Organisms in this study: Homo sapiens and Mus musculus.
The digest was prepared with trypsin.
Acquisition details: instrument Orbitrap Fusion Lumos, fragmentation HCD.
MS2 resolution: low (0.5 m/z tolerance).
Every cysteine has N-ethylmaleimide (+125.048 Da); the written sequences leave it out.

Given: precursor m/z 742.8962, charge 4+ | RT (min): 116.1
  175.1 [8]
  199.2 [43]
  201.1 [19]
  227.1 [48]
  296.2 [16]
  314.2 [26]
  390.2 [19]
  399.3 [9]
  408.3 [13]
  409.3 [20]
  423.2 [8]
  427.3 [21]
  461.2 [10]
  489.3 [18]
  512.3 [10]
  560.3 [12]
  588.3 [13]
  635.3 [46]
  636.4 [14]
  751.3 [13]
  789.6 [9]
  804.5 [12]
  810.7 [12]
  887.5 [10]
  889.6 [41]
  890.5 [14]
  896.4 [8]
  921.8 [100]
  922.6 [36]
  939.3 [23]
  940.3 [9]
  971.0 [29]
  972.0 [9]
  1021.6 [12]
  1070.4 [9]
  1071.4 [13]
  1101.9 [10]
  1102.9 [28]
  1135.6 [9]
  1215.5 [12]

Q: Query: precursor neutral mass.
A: It comes to 2967.556 Da, via (m/z − 1.00728) × 4.

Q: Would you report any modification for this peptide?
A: Yes. To be listed: oxidation on M13.

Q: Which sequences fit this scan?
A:
#1 LLSLLPEYVVPYM(ox)IHLLAHDPDFTR	secure, 99%

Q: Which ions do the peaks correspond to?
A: [(921.8, "y15^2"), (227.1, "b2"), (635.3, "y5"), (199.2, "a2"), (971.0, "y16^2"), (314.2, "b3"), (427.3, "b4"), (409.3, "b4-18"), (296.2, "b3-18"), (636.4, "y5 isotope"), (1071.4, "y9"), (810.7, "y20^3"), (887.5, "y7"), (1101.9, "y18^2"), (512.3, "a5"), (399.3, "a4"), (423.2, "y3"), (175.1, "y1")]

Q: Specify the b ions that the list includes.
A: b2, b3 and b4.